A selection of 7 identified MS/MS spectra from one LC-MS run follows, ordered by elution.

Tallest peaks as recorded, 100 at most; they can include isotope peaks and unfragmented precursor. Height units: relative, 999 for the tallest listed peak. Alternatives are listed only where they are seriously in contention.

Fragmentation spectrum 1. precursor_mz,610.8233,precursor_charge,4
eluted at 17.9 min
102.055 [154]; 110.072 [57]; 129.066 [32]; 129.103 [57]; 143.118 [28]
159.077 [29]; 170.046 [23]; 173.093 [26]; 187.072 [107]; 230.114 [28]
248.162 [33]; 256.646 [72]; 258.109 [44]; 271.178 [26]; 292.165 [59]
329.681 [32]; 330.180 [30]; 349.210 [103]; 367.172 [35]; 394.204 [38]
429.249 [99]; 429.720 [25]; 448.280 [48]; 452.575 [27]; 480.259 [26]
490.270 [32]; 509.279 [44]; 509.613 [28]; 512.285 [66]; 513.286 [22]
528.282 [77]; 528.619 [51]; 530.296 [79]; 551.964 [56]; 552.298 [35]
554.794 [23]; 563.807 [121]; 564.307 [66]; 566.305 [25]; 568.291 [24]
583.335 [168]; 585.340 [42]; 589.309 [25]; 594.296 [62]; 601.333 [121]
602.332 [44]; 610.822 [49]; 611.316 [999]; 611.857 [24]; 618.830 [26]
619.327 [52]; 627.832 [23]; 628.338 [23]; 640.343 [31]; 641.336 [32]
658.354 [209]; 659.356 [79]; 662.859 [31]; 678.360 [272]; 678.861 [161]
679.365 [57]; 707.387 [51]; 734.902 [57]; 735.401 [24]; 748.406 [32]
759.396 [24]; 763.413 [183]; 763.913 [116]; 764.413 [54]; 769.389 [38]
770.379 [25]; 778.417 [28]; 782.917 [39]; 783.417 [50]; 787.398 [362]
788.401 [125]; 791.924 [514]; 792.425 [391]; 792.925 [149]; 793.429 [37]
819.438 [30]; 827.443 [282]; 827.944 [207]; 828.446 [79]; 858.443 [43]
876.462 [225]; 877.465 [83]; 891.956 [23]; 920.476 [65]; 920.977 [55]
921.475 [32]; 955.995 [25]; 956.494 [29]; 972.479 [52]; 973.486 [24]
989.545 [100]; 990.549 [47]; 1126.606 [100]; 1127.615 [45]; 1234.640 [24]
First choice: KSNVTAGEAGGITQHIGAYHVTTK (confidence 0.99)
Annotation:
791.924,y15(2+)
792.425,y15(2+) isotope
787.398,b8
827.443,y16(2+)
678.360,y12(2+)
876.462,y8
658.354,b7
827.944,y16(2+) isotope
763.413,y14(2+)
678.861,y12(2+) isotope
102.055,E immonium
792.925,y15(2+) 2nd isotope
788.401,b8 isotope
563.807,y10(2+)
601.333,b6
763.913,y14(2+) isotope
187.072,internal GE
349.210,y3
989.545,y9
1126.606,y10
429.249,b4
877.465,y8 isotope
659.356,b7 isotope
530.296,b5
828.446,y16(2+) 2nd isotope
528.282,y15(3+)
256.646,b5-H2O(2+)
512.285,b5-H2O
564.307,y10(2+) isotope
920.476,y18(2+)
292.165,b6-H2O(2+)
129.103,y1-H2O
734.902,y13(2+)
679.365,y12(2+) 2nd isotope
110.072,H immonium
551.964,y16(3+)
920.977,y18(2+) isotope
764.413,y14(2+) 2nd isotope
972.479,b11
528.619,y15(3+) isotope
783.417,y15-NH3(2+)
610.822,prec(4+)
448.280,y4
990.549,y9 isotope
1127.615,y10 isotope
258.109,internal AGE
602.332,b6 isotope
509.279,y14(3+)
858.443,b9
585.340,y5
782.917,b16(2+)
769.389,b8-H2O
394.204,b8(2+)
793.429,y15(2+) 3rd isotope
552.298,y16(3+) isotope
367.172,internal TQH
248.162,y2
921.475,y18(2+) 2nd isotope
329.681,b7(2+)
490.270,y13(3+)
748.406,y6
129.066,internal AG
640.343,b7-H2O
819.438,y7
956.494,y19(2+) isotope
159.077,internal GE-CO
509.613,y14(3+) isotope
230.114,internal TQ
452.575,y12(3+)
480.259,internal ITQH
618.830,y11-H2O(2+)
173.093,internal TA
429.720,b9(2+)
770.379,b8-NH3
955.995,y19(2+)
735.401,y13(2+) isotope
973.486,b11 isotope
628.338,y11(2+) isotope
891.956,y17(2+)
627.832,y11(2+)
513.286,b5-H2O isotope

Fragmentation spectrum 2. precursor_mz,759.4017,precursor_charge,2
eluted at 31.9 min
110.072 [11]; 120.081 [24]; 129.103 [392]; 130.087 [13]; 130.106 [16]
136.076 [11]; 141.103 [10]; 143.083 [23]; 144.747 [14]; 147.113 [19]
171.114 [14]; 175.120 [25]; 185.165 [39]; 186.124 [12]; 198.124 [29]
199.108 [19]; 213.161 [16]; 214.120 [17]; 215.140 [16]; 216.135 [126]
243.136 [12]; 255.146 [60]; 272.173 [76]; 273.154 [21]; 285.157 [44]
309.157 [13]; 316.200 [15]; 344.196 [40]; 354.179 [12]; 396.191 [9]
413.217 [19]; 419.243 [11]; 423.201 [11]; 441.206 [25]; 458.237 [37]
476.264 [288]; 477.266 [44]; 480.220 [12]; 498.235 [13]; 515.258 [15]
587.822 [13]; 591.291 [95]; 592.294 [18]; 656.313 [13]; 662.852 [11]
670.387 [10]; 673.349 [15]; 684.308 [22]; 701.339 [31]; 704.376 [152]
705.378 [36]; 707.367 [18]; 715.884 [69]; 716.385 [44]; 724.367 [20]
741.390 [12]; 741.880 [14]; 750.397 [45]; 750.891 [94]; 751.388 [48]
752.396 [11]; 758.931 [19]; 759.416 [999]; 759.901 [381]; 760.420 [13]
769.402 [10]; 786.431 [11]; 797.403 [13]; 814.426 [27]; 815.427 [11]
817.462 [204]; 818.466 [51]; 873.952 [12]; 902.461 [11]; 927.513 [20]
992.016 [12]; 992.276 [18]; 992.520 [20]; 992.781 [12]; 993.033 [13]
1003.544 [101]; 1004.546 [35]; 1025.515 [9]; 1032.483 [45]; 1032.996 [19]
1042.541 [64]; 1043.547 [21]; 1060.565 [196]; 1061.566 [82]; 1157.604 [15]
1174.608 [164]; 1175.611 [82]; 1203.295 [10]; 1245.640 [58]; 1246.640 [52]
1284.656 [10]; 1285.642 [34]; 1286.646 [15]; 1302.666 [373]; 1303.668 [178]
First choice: SKGANGWLLDGFPR (confidence 0.99)
Annotation:
1302.666,y12
476.264,y4
817.462,y7
1060.565,y9
1303.668,y12 isotope
1174.608,y10
704.376,y6
216.135,b2
1003.544,y8
591.291,y5
750.891,prec-NH3(2+)
1061.566,y9 isotope
1175.611,y10 isotope
272.173,y2
715.884,y13(2+)
1042.541,b10
255.146,b3-H2O
1245.640,y11
1246.640,y11 isotope
818.466,y7 isotope
751.388,prec-NH3(2+) isotope
750.397,prec-H2O(2+)
716.385,y13(2+) isotope
477.266,y4 isotope
344.196,b4
458.237,b5
705.378,y6 isotope
1004.546,y8 isotope
1285.642,y12-NH3
701.339,b7
198.124,b2-H2O
814.426,b8
441.206,b5-NH3
175.120,y1
120.081,F immonium
684.308,b7-NH3
1043.547,b10 isotope
273.154,b3
927.513,b9
199.108,b2-NH3
707.367,y13-NH3(2+)
592.294,y5 isotope
673.349,a7
316.200,a4
1286.646,y12-NH3 isotope
515.258,b6
498.235,b6-NH3
797.403,b8-NH3
186.124,internal KG
419.243,y3
786.431,a8
815.427,b8 isotope
1284.656,y12-H2O
1025.515,b10-NH3

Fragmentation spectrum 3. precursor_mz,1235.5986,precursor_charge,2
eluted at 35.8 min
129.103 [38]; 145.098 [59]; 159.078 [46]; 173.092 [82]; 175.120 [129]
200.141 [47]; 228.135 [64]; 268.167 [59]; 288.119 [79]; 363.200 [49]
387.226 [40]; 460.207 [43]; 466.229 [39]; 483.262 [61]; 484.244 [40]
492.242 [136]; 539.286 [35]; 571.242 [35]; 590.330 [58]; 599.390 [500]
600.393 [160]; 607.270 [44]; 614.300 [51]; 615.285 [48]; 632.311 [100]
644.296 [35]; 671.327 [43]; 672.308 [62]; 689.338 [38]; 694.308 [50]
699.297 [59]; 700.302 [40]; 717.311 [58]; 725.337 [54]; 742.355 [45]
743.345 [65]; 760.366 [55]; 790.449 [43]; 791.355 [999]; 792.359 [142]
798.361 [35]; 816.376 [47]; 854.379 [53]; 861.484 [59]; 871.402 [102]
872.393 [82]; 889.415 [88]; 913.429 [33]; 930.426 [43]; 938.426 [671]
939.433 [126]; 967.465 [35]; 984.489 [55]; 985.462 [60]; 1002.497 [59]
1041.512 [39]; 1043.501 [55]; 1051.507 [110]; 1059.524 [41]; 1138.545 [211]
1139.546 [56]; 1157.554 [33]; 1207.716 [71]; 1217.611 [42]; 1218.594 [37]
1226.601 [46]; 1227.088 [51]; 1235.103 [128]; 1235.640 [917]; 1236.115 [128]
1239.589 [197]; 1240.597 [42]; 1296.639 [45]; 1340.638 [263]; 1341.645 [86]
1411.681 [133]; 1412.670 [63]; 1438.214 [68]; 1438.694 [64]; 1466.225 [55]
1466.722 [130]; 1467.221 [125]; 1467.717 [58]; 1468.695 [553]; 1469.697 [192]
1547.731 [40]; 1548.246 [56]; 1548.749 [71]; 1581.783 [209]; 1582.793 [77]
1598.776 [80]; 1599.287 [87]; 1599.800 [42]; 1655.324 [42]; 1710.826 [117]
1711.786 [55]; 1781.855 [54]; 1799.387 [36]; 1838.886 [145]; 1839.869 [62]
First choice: ATITNMGAELGATTSIFPSDESTR (confidence 0.99)
Annotation:
791.355,y7
938.426,y8
1468.695,y14
1340.638,y12
1138.545,y10
1581.783,y15
1239.589,y11
1469.697,y14 isotope
1838.886,y18
792.359,y7 isotope
492.242,y4
1411.681,y13
175.120,y1
939.433,y8 isotope
1710.826,y16
1051.507,y9
871.402,b9-H2O
632.311,b6
889.415,b9
1341.645,y12 isotope
173.092,b2
872.393,b9-NH3
1582.793,y15 isotope
743.345,b8-NH3
672.308,b7-NH3
483.262,b5-H2O
985.462,y19(2+)
1002.497,b10
268.167,b3-H2O
145.098,a2
1139.546,y10 isotope
760.366,b8
984.489,b10-H2O
1781.855,y17
614.300,b6-H2O
1227.088,prec-NH3(2+)
694.308,y6
363.200,y3
615.285,b6-NH3
1226.601,prec-H2O(2+)
742.355,b8-H2O
607.270,y5
671.327,b7-H2O
1240.597,y11 isotope
1059.524,b11
387.226,b4
484.244,b5-NH3
1041.512,b11-H2O
689.338,b7

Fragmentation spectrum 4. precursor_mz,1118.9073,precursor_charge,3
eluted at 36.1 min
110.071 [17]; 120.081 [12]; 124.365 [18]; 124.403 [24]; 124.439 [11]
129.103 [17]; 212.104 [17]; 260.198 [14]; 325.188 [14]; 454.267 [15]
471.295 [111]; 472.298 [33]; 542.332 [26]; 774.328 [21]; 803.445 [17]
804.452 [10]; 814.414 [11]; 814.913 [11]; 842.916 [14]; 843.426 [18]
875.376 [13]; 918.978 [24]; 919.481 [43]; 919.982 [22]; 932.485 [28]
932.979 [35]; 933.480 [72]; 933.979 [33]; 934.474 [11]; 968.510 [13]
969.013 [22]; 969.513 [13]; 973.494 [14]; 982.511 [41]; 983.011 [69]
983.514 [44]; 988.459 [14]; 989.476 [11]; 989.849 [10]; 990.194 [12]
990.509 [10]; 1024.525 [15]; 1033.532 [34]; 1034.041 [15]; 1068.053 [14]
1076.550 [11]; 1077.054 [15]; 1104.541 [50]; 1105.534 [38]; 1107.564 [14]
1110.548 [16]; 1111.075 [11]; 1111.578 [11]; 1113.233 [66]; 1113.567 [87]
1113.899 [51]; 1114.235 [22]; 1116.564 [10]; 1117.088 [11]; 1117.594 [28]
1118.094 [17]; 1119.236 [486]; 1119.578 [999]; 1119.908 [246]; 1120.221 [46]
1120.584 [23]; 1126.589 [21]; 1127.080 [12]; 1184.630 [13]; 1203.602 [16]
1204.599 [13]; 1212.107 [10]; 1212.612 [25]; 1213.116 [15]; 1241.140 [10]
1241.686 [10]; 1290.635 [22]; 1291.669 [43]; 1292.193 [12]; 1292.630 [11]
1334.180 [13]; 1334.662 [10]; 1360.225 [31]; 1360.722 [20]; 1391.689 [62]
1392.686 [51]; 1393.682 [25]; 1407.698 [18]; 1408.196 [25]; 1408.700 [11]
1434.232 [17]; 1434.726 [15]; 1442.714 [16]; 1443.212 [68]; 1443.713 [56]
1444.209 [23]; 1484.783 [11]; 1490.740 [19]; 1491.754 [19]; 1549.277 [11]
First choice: MGAETFHTLKALLAADGHVTSVGDEGGFAPNLK (confidence 0.99)
Annotation:
471.295,y4
1113.567,prec-NH3(3+) isotope
933.480,b18(2+) isotope
983.011,b19(2+) isotope
1113.233,prec-NH3(3+)
1391.689,y14
1113.899,prec-NH3(3+) 2nd isotope
1392.686,y14 isotope
1104.541,y11
983.514,b19(2+) 2nd isotope
982.511,b19(2+)
932.979,b18(2+)
933.979,b18(2+) 2nd isotope
472.298,y4 isotope
932.485,y9
542.332,y5
1393.682,y14 2nd isotope
1212.612,b24(2+) isotope
1290.635,y13
1114.235,prec-NH3(3+) 3rd isotope
774.328,b7
1491.754,y15 isotope
1490.740,y15
129.103,y1-H2O
110.071,H immonium
803.445,y8
212.104,internal PN
1203.602,y12
1442.714,b29(2+)
1077.054,b21(2+) isotope
454.267,y4-NH3
1213.116,b24(2+) 2nd isotope
1024.525,b20-NH3(2+)
842.916,y17(2+)
260.198,y2
988.459,b9
1068.053,b21-NH3(2+)
325.188,internal PNL
973.494,b19-H2O(2+)
1204.599,y12 isotope
875.376,b8
120.081,F immonium
1111.075,y23-H2O(2+)
934.474,b18(2+) 3rd isotope
1484.783,b14
814.913,y16(2+) isotope
814.414,y16(2+)
1117.088,b22-H2O(2+)
1076.550,b21(2+)
1111.578,y23-H2O(2+) isotope
804.452,y8 isotope
1116.564,b10
1212.107,b24(2+)

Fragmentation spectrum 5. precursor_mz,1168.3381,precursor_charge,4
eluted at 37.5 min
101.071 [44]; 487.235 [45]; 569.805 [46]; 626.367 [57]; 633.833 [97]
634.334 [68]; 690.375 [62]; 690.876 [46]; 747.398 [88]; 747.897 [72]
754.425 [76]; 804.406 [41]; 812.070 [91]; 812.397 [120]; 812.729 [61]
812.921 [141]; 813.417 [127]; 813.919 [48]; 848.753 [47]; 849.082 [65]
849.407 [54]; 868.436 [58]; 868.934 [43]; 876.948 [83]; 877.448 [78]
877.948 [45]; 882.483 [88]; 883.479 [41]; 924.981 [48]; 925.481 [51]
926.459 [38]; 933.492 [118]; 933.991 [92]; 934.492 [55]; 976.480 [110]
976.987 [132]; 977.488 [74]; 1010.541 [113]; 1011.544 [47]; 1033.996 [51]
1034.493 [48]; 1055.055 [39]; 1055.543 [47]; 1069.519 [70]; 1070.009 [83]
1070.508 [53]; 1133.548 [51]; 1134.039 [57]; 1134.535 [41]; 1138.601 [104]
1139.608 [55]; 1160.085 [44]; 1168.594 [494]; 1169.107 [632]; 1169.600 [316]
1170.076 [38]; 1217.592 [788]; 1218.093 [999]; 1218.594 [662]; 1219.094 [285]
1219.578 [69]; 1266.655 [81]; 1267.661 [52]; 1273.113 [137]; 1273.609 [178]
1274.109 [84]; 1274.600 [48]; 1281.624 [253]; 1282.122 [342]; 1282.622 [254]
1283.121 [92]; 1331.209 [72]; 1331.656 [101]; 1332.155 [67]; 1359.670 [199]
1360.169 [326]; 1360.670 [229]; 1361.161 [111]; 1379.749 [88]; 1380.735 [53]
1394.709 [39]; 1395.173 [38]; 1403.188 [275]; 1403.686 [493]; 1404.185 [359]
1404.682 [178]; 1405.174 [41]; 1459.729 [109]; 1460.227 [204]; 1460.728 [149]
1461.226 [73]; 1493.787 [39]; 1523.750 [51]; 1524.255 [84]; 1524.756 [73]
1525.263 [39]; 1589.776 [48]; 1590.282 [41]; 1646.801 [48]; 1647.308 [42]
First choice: VLRQEQQQQQLNMQLSGVQPAQADTWSQVQSMRQELATMR (confidence 0.99)
Annotation:
1218.093,y21(2+) isotope
1217.592,y21(2+)
1218.594,y21(2+) 2nd isotope
1403.686,y25(2+) isotope
1404.185,y25(2+) 2nd isotope
1282.122,y22(2+) isotope
1360.169,y24(2+) isotope
1219.094,y21(2+) 3rd isotope
1403.188,y25(2+)
1282.622,y22(2+) 2nd isotope
1281.624,y22(2+)
1360.670,y24(2+) 2nd isotope
1460.227,y26(2+) isotope
1359.670,y24(2+)
1273.609,y22-NH3(2+) isotope
1404.682,y25(2+) 3rd isotope
1460.728,y26(2+) 2nd isotope
812.921,b13(2+)
1273.113,y22-NH3(2+)
976.987,y16(2+) isotope
813.417,b13(2+) isotope
812.397,y21(3+) isotope
933.492,b15(2+)
1010.541,b8
1361.161,y24(2+) 3rd isotope
976.480,y16(2+)
1459.729,y26(2+)
1138.601,b9
633.833,b10(2+)
933.991,b15(2+) isotope
1283.121,y22(2+) 3rd isotope
812.070,y21(3+)
1379.749,b11
747.398,b12(2+)
882.483,b7
1274.109,y22-NH3(2+) 2nd isotope
1524.255,y27(2+) isotope
876.948,b14(2+)
1266.655,b10
877.448,b14(2+) isotope
754.425,b6
977.488,y16(2+) 2nd isotope
1461.226,y26(2+) 3rd isotope
1524.756,y27(2+) 2nd isotope
747.897,b12(2+) isotope
1069.519,y18(2+)
634.334,b10(2+) isotope
690.375,b11(2+)
812.729,y21(3+) 2nd isotope
868.436,b14-NH3(2+)
626.367,b5
1139.608,b9 isotope
934.492,b15(2+) 2nd isotope
1267.661,b10 isotope
1033.996,y17(2+)
925.481,b15-NH3(2+) isotope
1523.750,y27(2+)
1133.548,y19(2+)
1034.493,y17(2+) isotope
813.919,b13(2+) 2nd isotope
1274.600,y22-NH3(2+) 3rd isotope
924.981,b15-NH3(2+)
1011.544,b8 isotope
690.876,b11(2+) isotope
569.805,b9(2+)
487.235,internal QLNM
877.948,b14(2+) 2nd isotope
101.071,Q immonium
868.934,b14-NH3(2+) isotope
883.479,b7 isotope
804.406,b13-NH3(2+)
1055.055,b18(2+)
1493.787,b12
1525.263,y27(2+) 3rd isotope

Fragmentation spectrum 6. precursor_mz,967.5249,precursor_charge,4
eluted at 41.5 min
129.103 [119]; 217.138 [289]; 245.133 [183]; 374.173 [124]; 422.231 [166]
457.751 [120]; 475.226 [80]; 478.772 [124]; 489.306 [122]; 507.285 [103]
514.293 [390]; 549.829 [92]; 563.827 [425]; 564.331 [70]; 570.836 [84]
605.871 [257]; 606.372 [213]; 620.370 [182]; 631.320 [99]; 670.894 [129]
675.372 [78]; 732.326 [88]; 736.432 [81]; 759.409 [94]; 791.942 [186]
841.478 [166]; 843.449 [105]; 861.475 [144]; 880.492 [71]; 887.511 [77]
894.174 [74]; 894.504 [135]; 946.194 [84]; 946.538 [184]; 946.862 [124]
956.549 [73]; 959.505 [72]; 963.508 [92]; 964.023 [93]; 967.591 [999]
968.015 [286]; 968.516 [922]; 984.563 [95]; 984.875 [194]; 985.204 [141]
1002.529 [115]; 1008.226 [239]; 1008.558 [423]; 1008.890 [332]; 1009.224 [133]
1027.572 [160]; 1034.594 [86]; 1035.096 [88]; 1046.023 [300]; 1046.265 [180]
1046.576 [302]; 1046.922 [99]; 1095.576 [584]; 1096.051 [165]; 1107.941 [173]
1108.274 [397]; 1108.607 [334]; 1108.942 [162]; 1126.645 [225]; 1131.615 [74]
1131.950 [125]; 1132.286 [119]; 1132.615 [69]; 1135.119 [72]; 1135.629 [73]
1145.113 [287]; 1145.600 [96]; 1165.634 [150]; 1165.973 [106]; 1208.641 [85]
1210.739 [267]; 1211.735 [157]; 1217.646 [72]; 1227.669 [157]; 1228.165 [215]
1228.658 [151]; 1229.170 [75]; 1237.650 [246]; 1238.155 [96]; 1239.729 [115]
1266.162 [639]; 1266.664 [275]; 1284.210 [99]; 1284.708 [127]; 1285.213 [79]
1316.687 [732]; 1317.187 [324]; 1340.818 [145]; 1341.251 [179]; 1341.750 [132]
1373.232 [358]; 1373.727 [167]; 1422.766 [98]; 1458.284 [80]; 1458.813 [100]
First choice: MLETAGEIADGVLINASNPKDFEAAVPLIKKGAEAAGR (confidence 0.90)
Annotation:
1008.558,y30(3+) isotope
1108.274,y33(3+) isotope
1108.607,y33(3+) 2nd isotope
1008.890,y30(3+) 2nd isotope
217.138,a2
1210.739,y12
605.871,y12(2+)
1008.226,y30(3+)
1228.165,y24(2+) isotope
606.372,y12(2+) isotope
245.133,b2
1107.941,y33(3+)
1108.942,y33(3+) 3rd isotope
1211.735,y12 isotope
1227.669,y24(2+)
1228.658,y24(2+) 2nd isotope
894.504,y26(3+) isotope
1009.224,y30(3+) 3rd isotope
1284.708,y25(2+) isotope
1131.950,y34(3+) isotope
374.173,b3
1132.286,y34(3+) 2nd isotope
631.320,y7
1284.210,y25(2+)
759.409,y8
732.326,b7
1035.096,y20(2+) isotope
1034.594,y20(2+)
946.194,y28(3+)
475.226,b4
1285.213,y25(2+) 2nd isotope
887.511,y9
1229.170,y24(2+) 3rd isotope
894.174,y26(3+)
1131.615,y34(3+)
1135.629,y22(2+) isotope
1135.119,y22(2+)
1132.615,y34(3+) 3rd isotope

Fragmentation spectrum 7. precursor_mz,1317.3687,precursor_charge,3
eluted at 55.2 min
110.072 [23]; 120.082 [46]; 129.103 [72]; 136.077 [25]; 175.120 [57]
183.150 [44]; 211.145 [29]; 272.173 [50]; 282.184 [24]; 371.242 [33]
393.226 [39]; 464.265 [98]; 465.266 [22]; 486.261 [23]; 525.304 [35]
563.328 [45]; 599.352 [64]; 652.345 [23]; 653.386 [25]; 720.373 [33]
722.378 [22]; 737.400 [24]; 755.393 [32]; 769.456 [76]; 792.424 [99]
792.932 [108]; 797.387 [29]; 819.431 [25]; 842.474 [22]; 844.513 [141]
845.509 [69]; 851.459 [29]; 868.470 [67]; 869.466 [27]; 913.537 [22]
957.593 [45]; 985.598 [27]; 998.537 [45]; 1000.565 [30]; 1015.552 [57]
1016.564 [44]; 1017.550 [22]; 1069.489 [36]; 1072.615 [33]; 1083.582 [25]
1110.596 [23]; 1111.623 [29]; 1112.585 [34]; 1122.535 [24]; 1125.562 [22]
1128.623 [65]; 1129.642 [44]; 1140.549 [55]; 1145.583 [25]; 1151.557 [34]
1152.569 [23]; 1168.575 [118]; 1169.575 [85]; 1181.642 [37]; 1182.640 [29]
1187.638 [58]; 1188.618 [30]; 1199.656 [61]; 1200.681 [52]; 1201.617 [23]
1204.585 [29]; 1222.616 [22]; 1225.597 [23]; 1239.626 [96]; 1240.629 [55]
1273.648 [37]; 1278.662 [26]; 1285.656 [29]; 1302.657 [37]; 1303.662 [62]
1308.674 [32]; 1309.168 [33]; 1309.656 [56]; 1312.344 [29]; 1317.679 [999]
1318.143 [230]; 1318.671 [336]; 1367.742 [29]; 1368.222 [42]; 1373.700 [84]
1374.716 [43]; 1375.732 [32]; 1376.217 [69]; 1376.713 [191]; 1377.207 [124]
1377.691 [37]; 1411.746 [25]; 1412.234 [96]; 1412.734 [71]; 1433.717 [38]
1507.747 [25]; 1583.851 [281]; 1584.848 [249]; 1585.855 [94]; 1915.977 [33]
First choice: QSPLVTELFIAPGNGGTALEGTNVPIADDDLPALVAFAR (confidence 0.90)
Annotation:
1583.851,y15
1584.848,y15 isotope
1376.713,y28(2+) isotope
844.513,y8
1377.207,y28(2+) 2nd isotope
792.932,y15(2+) isotope
792.424,y15(2+)
464.265,y4
1585.855,y15 2nd isotope
1373.700,y13
1376.217,y28(2+)
845.509,y8 isotope
868.470,b8
1128.623,b10
599.352,internal PALVAF
1199.656,b11
1187.638,y11
1015.552,b9
175.120,y1
120.082,F immonium
957.593,y9
998.537,b9-NH3
563.328,y5
1016.564,b9 isotope
393.226,y3
1302.657,y12
1181.642,b11-H2O
525.304,b5
1072.615,y10
755.393,b7
851.459,b8-NH3
1111.623,b10-NH3
1285.656,y12-NH3
1182.640,b11-H2O isotope
869.466,b8 isotope
1411.746,y29(2+)
653.386,internal PLVTEL
282.184,internal IAP
465.266,y4 isotope

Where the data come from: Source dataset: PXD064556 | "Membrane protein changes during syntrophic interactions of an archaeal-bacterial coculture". The study's record names Nitratidesulfovibrio vulgaris str. Hildenborough and Methanococcus maripaludis S2. Proteolytic enzyme: trypsin. Data were collected with HCD fragmentation on Orbitrap Exploris 480.